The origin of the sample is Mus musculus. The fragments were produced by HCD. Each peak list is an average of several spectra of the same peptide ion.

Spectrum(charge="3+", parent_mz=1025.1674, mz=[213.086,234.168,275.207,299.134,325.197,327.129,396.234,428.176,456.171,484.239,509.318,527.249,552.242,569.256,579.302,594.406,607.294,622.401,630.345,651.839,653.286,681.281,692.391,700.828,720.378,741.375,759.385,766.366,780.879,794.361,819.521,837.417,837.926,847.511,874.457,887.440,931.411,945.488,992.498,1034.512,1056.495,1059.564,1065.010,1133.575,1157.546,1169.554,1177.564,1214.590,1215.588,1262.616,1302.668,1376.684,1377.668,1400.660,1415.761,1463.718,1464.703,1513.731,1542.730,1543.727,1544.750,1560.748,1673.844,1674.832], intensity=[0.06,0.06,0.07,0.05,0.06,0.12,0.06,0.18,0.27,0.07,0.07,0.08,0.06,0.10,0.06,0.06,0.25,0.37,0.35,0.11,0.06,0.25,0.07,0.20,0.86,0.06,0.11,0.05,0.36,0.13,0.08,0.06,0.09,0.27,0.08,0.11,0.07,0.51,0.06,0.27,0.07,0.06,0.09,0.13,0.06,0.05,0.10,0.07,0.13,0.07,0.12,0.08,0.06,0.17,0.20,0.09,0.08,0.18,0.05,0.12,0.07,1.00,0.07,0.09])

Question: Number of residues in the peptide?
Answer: Peptide length = 27 residues.

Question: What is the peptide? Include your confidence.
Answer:
1. RVS[Phospho]AILPGAPDNELPSNEVFQEPEEKK	0.99

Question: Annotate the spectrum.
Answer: 213.09 = int PD, 275.21 = y2, 299.13 = int PSN, 325.20 = b3-H3PO4, 327.13 = int PDN, 396.23 = b4-H3PO4, 428.18 = int PSNE, 456.17 = int PDNE, 484.24 = int PEEK, 509.32 = b5-H3PO4, 527.25 = int PSNEV, 552.24 = int PGAPDN, 569.26 = int PDNEL, 579.30 = b11 2+, 607.29 = b5, 622.40 = b6-H3PO4, 630.35 = y5, 651.84 = b13-H3PO4 2+, 692.39 = a6, 700.83 = b13 2+, 720.38 = b6, 741.38 = y6-H2O, 759.39 = y6, 780.88 = y13 2+, 837.42 = y14 2+, 837.93 = y14 2+ isotope, 847.51 = b9-H3PO4, 874.46 = b8, 887.44 = y7, 945.49 = b9, 992.50 = parent-H3PO4 3+, 1034.51 = y8, 1056.50 = y18-NH3 2+, 1059.56 = b11-H3PO4, 1065.01 = y18 2+, 1133.58 = y9, 1157.55 = b11, 1177.56 = y21 2+, 1262.62 = y10, 1302.67 = b13-H3PO4, 1376.68 = y11, 1377.67 = y11 isotope, 1400.66 = b13, 1415.76 = b14-H3PO4, 1463.72 = y12, 1464.70 = y12 isotope, 1513.73 = b14, 1542.73 = y13-H2O, 1543.73 = y13-NH3, 1544.75 = y13-NH3 isotope, 1560.75 = y13, 1673.84 = y14, 1674.83 = y14 isotope

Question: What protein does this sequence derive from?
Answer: Protein Niban 1 (Niban1, Q3UW53), residues 599 to 625.

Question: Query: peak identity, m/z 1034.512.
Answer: Assignment for m/z 1034.512: y8, i.e. the last 8 residues (FQEPEEKK), charge 1+.